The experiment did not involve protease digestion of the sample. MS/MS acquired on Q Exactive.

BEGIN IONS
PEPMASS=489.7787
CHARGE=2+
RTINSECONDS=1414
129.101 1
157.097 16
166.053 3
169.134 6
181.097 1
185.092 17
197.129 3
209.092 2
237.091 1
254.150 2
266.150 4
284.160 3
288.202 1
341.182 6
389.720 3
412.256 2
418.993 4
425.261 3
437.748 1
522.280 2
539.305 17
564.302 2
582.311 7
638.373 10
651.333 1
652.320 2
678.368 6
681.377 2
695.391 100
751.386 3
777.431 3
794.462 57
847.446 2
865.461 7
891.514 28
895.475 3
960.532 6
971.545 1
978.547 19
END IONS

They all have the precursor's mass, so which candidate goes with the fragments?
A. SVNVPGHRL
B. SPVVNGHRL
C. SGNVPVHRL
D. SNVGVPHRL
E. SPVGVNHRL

E fits best. Compare the matched b and y ions: 4 for A, 8 for B, 4 for C, 4 for D and 11 for E.

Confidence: very strong, 99%
Interpreted peaks: 157.097 a2; 169.134 internal PV-CO; 185.092 b2; 197.129 internal PV; 254.150 internal PVG; 266.150 b3-H2O; 284.160 b3; 288.202 y2; 341.182 b4; 425.261 y3; 437.748 y8-NH3²⁺; 522.280 y4-NH3; 539.305 y4; 638.373 y5; 678.368 y6-NH3; 695.391 y6; 777.431 y7-NH3; 794.462 y7; 847.446 b8; 891.514 y8; 978.547 p